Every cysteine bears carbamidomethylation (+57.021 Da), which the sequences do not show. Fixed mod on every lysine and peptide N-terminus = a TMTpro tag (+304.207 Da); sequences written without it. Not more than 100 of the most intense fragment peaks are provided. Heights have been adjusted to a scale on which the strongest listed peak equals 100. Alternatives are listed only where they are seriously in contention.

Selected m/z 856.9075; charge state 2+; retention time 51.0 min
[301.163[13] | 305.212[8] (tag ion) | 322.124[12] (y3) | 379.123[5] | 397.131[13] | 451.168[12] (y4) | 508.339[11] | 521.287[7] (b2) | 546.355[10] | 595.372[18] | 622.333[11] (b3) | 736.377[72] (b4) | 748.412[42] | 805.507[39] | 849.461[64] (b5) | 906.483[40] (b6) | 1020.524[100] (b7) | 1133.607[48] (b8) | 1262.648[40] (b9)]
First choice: ESTNLGNLEESSE (0.99)
PTMs: only the fixed ones; Monoisotopic mass: 1711.8073 Da; Matched intensity: 73%; Backbone bonds with an ion: 9 of 12; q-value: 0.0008; Taxon: Homo sapiens

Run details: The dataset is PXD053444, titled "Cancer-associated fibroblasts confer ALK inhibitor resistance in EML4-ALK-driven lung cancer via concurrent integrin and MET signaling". Taxonomy: Homo sapiens. Urea lysis, reduction/alkylation, Lys-C digestion, TMTpro 16-plex labelling, pooling, high-pH reversed-phase fractionation into 24 concatenated fractions; nanoLC C18 120-min gradient, Q Exactive HF-X, top-20 DDA. Sample conditions: run type: fraction series; extract: whole proteome (no phospho-enrichment); tmt channels: vehicle (DMSO) or ALK inhibitor (AL1), monoculture or coculture with fibroblasts, 4 replicates each; fraction: 19.